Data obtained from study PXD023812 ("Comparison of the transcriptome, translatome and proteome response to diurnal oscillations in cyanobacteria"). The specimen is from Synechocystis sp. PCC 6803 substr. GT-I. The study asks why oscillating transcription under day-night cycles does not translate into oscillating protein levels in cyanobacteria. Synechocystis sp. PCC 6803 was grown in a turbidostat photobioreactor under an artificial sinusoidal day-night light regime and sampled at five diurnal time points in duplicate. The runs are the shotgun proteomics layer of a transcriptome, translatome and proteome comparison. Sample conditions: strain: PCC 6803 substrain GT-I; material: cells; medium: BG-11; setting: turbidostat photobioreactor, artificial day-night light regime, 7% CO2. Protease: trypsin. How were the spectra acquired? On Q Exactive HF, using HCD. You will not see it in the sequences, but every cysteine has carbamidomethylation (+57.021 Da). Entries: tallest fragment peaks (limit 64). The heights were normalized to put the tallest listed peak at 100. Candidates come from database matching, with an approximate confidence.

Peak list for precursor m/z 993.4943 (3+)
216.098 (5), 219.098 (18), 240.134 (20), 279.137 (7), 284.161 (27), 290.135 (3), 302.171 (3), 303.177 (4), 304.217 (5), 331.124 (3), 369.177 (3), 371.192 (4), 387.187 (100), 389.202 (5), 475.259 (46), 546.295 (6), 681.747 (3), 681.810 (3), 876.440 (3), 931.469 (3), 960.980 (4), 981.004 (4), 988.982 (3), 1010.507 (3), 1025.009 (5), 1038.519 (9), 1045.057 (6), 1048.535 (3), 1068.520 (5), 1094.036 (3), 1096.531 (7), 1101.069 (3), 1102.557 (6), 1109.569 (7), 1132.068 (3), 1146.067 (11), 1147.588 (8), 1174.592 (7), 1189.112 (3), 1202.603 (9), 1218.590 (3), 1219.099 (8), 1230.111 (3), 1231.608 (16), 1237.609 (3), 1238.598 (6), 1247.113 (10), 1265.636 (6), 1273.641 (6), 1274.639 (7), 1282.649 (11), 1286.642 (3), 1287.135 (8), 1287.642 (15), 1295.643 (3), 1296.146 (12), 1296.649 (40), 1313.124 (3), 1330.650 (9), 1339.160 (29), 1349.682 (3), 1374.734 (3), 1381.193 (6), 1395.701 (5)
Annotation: y2 +AE (219.098), y3 +A (290.135), y4 +P (387.187), y13 (1349.682), y20 2+ (1045.057), y21 2+ +E (1109.569), y23 2+ +DE (1231.608), y24 2+ +Q (1295.643), y25 2+ +S (1339.160), y26 2+ +L (1395.701), b3 +TSL (302.171), b4 +S (389.202), b23 2+ (1247.113), b24 2+ +V (1296.649), y4-H2O (369.177), y21-NH3 2+ (1101.069), y24-H2O 2+ (1286.642), y24-NH3 2+ (1287.135), y25-NH3 2+ (1330.650), b3-H2O (284.161), b4-H2O (371.192), b23-NH3 2+ (1238.598), b24-H2O 2+ (1287.642), internal SQ (216.098), internal PAA (240.134), internal SQD (331.124)
Proposed peptide: TSLSQDEESQLQAVLDRHGLLDGVPAAE
ID confidence: 90%
Molecular formula: C125H204N36O48; Calculated mass: 2977.4629 Da; Error: -0.6 ppm; Protein: Sll1106 protein (sll1106, P74720); Organism: Synechocystis sp.